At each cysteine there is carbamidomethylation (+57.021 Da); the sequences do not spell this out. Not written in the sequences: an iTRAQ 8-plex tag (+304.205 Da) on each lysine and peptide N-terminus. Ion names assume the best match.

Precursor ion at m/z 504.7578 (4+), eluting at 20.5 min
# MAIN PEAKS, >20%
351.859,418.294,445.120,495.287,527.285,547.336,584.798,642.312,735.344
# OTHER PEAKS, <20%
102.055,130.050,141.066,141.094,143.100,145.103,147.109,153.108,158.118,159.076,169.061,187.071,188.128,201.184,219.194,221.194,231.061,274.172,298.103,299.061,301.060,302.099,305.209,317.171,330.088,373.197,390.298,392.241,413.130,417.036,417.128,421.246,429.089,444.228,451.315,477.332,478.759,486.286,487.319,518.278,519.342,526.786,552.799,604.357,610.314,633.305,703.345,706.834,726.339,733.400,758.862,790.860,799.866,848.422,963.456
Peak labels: 102.06 [E immonium], 159.08 [int EG-CO], 169.06 [int EG-H2O], 187.07 [int EG], 231.06 [int DD], 302.10 [int GED], 305.21 [intact tag], 351.86 [y6(3+)], 390.30 [a1], 417.13 [int GEDD], 418.29 [b1], 421.25 [y4(2+)], 451.32 [y1], 478.76 [y5(2+)], 495.29 [y6-CH4SO(2+)], 518.28 [y6-H2O(2+)], 519.34 [a2], 527.29 [y6(2+)], 547.34 [b2], 552.80 [y7-CH4SO(2+)], 584.80 [y7(2+)], 604.36 [b3], 610.31 [y8-CH4SO(2+)], 633.31 [y8-H2O(2+)], 642.31 [y8(2+)], 703.35 [y10-CH4SO(2+)], 706.83 [y9(2+)], 726.34 [y10-H2O(2+)], 733.40 [b4], 735.34 [y10(2+)], 790.86 [y11-H2O(2+)], 799.87 [y11(2+)], 848.42 [b5], 963.46 [b6]
Proposed peptides:
1. LEGEDDPDRSM(ox)K, 99%
Formula: C69[13C]14H138N22[15N]2O31S | Mass error: -3.5 ppm | Matched intensity: 76% | Bond coverage: 9 of 11 | Protein: Chromogranin-A (Chga, P10354) | Protein positions: 377-388 | Observed mass: 2015.002 Da | Order not shown by the fragments: R9-M11

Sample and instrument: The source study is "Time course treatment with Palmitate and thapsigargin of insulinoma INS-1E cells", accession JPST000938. This one is from Rattus rattus. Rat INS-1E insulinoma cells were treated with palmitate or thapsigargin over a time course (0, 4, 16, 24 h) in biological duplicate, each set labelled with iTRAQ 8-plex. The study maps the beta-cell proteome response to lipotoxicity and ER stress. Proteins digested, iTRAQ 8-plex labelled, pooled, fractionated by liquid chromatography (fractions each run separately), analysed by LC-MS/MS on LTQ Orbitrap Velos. The peptides result from digestion with trypsin. Acquisition: HCD on LTQ Orbitrap Velos.